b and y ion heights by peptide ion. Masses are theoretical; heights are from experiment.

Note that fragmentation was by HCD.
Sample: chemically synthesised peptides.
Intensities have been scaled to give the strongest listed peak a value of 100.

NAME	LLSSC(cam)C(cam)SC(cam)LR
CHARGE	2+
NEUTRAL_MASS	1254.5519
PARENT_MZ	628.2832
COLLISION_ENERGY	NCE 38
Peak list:
175.119/33 = y1
227.175/19 = b2
288.203/6 = y2
428.167/3 = y6^2
448.234/7 = y3
695.296/34 = y5
855.327/27 = y6
942.359/31 = y7
1029.391/100 = y8
1142.475/11 = y9

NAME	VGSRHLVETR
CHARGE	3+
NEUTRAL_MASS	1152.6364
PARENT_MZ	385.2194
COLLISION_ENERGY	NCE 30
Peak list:
175.119/9 = y1
269.148/4 = b5^2
276.167/31 = y2
325.690/6 = b6^2
377.714/2 = y6^2
400.230/6 = b4
405.209/17 = y3
499.281/9 = y8^2
504.278/19 = y4
527.791/100 = y9^2
537.289/13 = b5
617.362/7 = y5
650.373/5 = b6
754.421/4 = y6

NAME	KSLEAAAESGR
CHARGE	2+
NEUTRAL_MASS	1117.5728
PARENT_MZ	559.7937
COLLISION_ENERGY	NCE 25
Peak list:
175.119/4 = y1
216.134/22 = b2
232.140/3 = y2
319.172/27 = y3
329.218/13 = b3
395.688/1 = y8^2
448.215/15 = y4
452.230/2 = y9^2
458.261/20 = b4
495.746/1 = y10^2
519.252/35 = y5
529.298/20 = b5
590.289/54 = y6
600.335/16 = b6
661.326/68 = y7
671.372/8 = b7
790.369/41 = y8
800.415/12 = b8
887.447/1 = b9
903.453/45 = y9
944.468/2 = b10
990.485/100 = y10

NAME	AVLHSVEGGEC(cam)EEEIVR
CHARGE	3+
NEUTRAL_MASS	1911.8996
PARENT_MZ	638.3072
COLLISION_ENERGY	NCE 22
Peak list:
171.113/7 = b2
175.119/44 = y1
274.187/39 = y2
323.182/3 = y5^2
368.703/3 = b7^2
387.271/31 = y3
387.703/6 = y6^2
397.214/3 = b8^2
421.256/7 = b4
425.725/10 = b9^2
467.719/100 = y7^2
490.246/54 = b10^2
508.288/3 = b5
516.314/57 = y4
532.240/12 = y8^2
560.751/9 = y9^2
570.261/36 = b11^2
589.261/37 = y10^2
607.356/18 = b6
634.782/27 = b12^2
645.357/94 = y5
653.783/7 = y11^2
699.304/24 = b13^2
736.399/50 = b7
746.833/2 = y13^2
763.825/37 = b14^2
774.399/81 = y6
793.420/19 = b8
815.362/2 = y14^2
820.367/13 = b15^2
850.442/35 = b9
869.901/7 = b16^2
871.904/11 = y15^2
921.439/2 = y16^2
934.430/66 = y7
979.484/81 = b10
1063.472/5 = y8
1120.494/2 = y9
1139.515/12 = b11
1177.515/4 = y10
1268.558/7 = b12
1397.600/2 = b13
1526.643/3 = b14

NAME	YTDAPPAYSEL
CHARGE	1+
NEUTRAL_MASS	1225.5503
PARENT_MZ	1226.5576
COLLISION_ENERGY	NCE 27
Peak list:
265.118/1 = b2
380.145/2 = b3
451.182/2 = b4
548.235/5 = b5
645.288/7 = b6
679.330/5 = y6
716.325/7 = b7
776.383/100 = y7
847.420/4 = y8
879.388/14 = b8
966.420/4 = b9
1095.463/3 = b10

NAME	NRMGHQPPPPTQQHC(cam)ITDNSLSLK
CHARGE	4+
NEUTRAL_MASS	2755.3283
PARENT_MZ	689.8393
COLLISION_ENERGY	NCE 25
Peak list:
147.113/2 = y1
260.197/1 = y2
298.640/4 = b5^2
347.229/1 = y3
362.669/77 = b6^2
411.195/16 = b7^2
459.213/1 = b4
459.722/3 = b8^2
508.248/2 = b9^2
536.260/2 = b14^3
575.792/1 = y10^2
589.604/4 = b15^3
596.272/22 = b5
607.298/2 = b11^2
613.640/4 = y16^3
627.298/1 = b16^3
644.322/3 = y11^2
645.991/11 = y17^3
661.388/3 = y6
678.342/100 = y18^3
724.331/48 = b6
735.357/3 = b13^2
776.415/1 = y7
871.431/3 = y15^2
877.463/4 = y8
919.957/17 = y16^2
968.483/19 = y17^2
990.547/3 = y9
1017.010/42 = y18^2
1150.577/2 = y10

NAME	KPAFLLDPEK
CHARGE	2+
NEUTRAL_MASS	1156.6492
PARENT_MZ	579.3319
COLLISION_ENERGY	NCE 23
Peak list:
147.113/12 = y1
226.155/7 = b2
276.155/1 = y2
279.176/2 = b5^2
297.192/2 = b3
373.208/100 = y3
431.239/1 = y7^2
444.261/3 = b4
488.235/3 = y4
515.284/24 = y9^2
557.345/3 = b5
601.319/3 = y5
670.429/2 = b6
714.403/4 = y6
785.456/69 = b7
861.472/5 = y7
932.509/11 = y8
1011.551/7 = b9
1029.562/20 = y9

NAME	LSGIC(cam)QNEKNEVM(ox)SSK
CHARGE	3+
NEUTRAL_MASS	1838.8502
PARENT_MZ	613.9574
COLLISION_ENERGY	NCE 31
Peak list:
147.113/6 = y1
201.123/24 = b2
234.145/5 = y2
258.145/7 = b3
321.177/9 = y3
468.212/12 = y4
534.255/4 = y9^2
567.281/4 = y5
591.277/5 = y10^2
655.306/9 = y11^2
696.323/4 = y6
735.322/66 = y12^2
791.864/10 = y13^2
810.366/9 = y7
820.374/91 = y14^2
863.890/100 = y15^2
938.461/4 = y8
1067.504/3 = y9
1181.547/5 = y10